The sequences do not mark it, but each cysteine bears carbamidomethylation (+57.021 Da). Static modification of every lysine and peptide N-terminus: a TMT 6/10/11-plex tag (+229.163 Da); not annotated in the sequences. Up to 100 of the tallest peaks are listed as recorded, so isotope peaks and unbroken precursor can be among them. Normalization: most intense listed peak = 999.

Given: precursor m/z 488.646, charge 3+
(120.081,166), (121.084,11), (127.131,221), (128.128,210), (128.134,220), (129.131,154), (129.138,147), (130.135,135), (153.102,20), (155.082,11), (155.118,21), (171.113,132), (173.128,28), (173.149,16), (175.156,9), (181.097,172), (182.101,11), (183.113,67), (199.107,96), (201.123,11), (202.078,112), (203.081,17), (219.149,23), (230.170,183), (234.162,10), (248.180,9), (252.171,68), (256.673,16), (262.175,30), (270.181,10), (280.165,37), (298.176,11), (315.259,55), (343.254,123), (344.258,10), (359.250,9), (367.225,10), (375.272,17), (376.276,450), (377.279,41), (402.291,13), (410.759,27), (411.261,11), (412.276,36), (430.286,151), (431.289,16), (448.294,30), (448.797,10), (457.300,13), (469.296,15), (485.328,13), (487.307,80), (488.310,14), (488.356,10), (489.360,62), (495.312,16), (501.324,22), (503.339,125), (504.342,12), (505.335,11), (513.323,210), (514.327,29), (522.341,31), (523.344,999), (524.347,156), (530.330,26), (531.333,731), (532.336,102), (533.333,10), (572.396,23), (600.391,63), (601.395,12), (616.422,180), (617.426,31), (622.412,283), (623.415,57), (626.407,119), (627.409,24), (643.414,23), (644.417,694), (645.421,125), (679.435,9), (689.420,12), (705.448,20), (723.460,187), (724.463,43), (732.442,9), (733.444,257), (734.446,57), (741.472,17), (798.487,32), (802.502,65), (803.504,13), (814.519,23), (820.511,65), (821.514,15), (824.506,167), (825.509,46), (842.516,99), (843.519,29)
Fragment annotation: 120.08 is immonium F | 121.08 is immonium F 13C | 127.13 is tag reporter | 128.13 is tag reporter | 128.13 is tag reporter | 129.13 is tag reporter | 129.14 is tag reporter | 130.14 is tag reporter | 171.11 is internal-PT-CO | 173.13 is internal-TV-CO | 181.10 is internal-PT-H2O | 182.10 is internal-PT-H2O 13C | 183.11 is internal-TV-H2O | 199.11 is internal-PT | 201.12 is internal-TV | 230.17 is tag ion | 262.18 is y2++ | 280.17 is internal-PTV-H2O | 298.18 is internal-PTV | 315.26 is a1 | 343.25 is b1 | 344.26 is b1 13C | 359.25 is y1-NH3 | 376.28 is y1 | 377.28 is y1 13C | 402.29 is a2 | 410.76 is y5++ | 411.26 is internal-LPTV | 412.28 is b2-H2O | 430.29 is b2 | 431.29 is b2 13C | 503.34 is a3 | 504.34 is a3 13C | 505.34 is y2-H2O | 513.32 is b3-H2O | 514.33 is b3-H2O 13C | 523.34 is y2 | 524.35 is y2 13C | 531.33 is b3 | 532.34 is b3 13C | 616.42 is a4 | 617.43 is a4 13C | 622.41 is y3 | 623.42 is y3 13C | 626.41 is b4-H2O | 627.41 is b4-H2O 13C | 644.42 is b4 | 645.42 is b4 13C | 705.45 is y4-H2O | 723.46 is y4 | 724.46 is y4 13C | 741.47 is b5 | 802.50 is y5-H2O | 803.50 is y5-H2O 13C | 814.52 is a6 | 820.51 is y5 | 821.51 is y5 13C | 824.51 is b6-H2O | 825.51 is b6-H2O 13C | 842.52 is b6 | 843.52 is b6 13C
Candidate: ISTLPTVFK (99%)
Share of listed intensity explained: 86%
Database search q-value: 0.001
Precursor neutral mass: 1462.916 Da
Order not fixed by the main ion series: none

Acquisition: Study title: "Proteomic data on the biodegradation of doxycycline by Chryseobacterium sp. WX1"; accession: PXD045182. Sample species: Chryseobacterium sp. P567. Sample details: strain: WX1; material: cells; time: 24 h; medium: doxycycline degradation medium. Protein cleavage by trypsin. Which instrument and fragmentation? Orbitrap Exploris 480 and HCD.